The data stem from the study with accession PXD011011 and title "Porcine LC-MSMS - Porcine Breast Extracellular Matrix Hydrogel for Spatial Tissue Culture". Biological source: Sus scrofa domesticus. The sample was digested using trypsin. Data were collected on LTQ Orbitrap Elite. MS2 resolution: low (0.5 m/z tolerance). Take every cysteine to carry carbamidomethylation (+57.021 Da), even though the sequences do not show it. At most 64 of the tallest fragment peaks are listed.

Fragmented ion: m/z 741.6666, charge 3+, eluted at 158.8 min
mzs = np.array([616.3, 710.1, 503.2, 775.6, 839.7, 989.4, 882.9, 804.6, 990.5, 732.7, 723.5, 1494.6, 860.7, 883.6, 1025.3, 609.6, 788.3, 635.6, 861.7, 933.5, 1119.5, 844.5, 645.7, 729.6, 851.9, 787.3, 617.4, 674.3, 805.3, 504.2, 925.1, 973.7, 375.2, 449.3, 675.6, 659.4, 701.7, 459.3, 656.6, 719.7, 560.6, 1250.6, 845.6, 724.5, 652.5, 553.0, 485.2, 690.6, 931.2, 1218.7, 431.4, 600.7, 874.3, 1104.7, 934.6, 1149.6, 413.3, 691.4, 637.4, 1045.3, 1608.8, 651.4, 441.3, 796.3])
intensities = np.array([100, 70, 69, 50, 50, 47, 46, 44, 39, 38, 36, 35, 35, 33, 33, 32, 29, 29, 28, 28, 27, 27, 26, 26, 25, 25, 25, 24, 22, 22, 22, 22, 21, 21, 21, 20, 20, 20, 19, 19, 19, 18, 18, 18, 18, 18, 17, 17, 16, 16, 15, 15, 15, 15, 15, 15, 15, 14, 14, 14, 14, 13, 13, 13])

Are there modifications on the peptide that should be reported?
Modifications to report: none.

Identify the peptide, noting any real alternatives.
ETDISQMQGEMEDILQEAR (99%)

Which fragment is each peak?
y3 375.2; b4-H2O 441.3; b4 459.3; y4 503.2; y4 iso1 504.2; y9²⁺ 553.0; b10²⁺ 560.6; y5 616.3; y11²⁺ 645.7; b6 674.3; b12²⁺ 690.6; y12²⁺ 710.1; y6 729.6; y13²⁺ 775.6; b7-H2O 787.3; b7-NH3 788.3; b14²⁺ 804.6; y14²⁺ 839.7; y7 844.5; y7 iso1 845.6; b15-H2O²⁺ 851.9; b15²⁺ 860.7; y15²⁺ 882.9; b16²⁺ 925.1; b8 933.5; b8 iso1 934.6; b17²⁺ 989.4; b18²⁺ 1025.3; b10 1119.5; b11 1250.6; b13 1494.6

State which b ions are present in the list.
b4, b6, b8, b10, b11, b12, b13, b14, b15, b16, b17 and b18.

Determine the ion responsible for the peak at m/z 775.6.
Peak at m/z 775.6, assigned y13²⁺: the last 13 residues (MQGEMEDILQEAR), charge 2+.